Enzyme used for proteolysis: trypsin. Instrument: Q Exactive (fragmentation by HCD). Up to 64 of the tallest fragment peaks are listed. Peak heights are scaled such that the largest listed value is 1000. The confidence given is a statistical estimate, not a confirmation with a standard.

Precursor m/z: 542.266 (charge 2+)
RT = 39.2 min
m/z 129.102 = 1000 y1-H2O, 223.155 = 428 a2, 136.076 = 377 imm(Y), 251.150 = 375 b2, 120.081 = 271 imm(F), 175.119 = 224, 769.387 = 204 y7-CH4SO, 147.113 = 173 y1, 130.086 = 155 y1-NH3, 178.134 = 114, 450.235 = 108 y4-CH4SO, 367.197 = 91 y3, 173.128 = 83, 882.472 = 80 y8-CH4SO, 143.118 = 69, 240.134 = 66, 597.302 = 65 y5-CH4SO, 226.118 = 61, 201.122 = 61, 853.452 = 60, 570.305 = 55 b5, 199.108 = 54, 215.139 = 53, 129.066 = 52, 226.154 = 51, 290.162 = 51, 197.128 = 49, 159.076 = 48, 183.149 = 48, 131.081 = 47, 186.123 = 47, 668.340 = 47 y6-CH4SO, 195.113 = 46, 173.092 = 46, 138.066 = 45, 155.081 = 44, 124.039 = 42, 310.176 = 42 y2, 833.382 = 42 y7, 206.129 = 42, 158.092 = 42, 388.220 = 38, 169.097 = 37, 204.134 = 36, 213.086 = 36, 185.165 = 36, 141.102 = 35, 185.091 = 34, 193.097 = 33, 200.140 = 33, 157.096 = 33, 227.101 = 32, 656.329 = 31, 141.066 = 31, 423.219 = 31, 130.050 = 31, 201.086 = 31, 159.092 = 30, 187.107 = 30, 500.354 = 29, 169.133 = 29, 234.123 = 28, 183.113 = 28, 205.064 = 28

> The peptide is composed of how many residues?
Number of residues: 9.

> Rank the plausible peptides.
HLTAFM(+15.99)GYK
Conf.: 99%

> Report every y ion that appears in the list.
y1, y2, y3 and y7.

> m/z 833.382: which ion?
Identity of m/z 833.382: y7 - the last 7 residues (TAFMGYK), charge 1+.

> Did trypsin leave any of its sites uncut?
Zero missed sites.

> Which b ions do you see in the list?
b2 and b5.